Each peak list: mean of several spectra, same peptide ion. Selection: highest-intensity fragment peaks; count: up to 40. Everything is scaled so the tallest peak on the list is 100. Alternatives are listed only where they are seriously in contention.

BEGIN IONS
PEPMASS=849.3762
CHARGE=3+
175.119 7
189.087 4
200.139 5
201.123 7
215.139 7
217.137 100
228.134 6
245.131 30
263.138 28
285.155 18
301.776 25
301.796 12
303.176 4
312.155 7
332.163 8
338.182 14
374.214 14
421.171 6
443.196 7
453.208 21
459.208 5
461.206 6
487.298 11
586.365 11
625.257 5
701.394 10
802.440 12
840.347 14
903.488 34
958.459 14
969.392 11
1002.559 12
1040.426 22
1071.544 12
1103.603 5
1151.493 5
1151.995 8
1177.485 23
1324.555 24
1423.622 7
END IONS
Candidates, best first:
#1 MLSELEYEQVFHAESQGDDRY (prob. 99%)
Modified residues: none
Theoretical neutral mass: 2545.1067 Da
Share of listed intensity explained: 58%
Cleavages seen: 12 of 20
Residues whose order the peaks leave open: M1-L2, L5-Q9, S15-Q16, G17-D18, R20-Y21
Peak assignments:
mz,ion
338.182,y2
453.208,y3
625.257,y5
840.347,y7
969.392,y8
1040.426,y9
1177.485,y10
1324.555,y11
1423.622,y12
1151.493,y19 2+
245.131,b2
332.163,b3
461.206,b4
443.196,b4-H2O
217.137,a2
200.139,internal-QV-CO
201.123,internal-LS
228.134,internal-QV
421.171,internal-YEQ
459.208,internal-SELE
1151.995,y19 2+ iso1

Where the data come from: Sample organism: Escherichia coli. Fragmentation was carried out by HCD.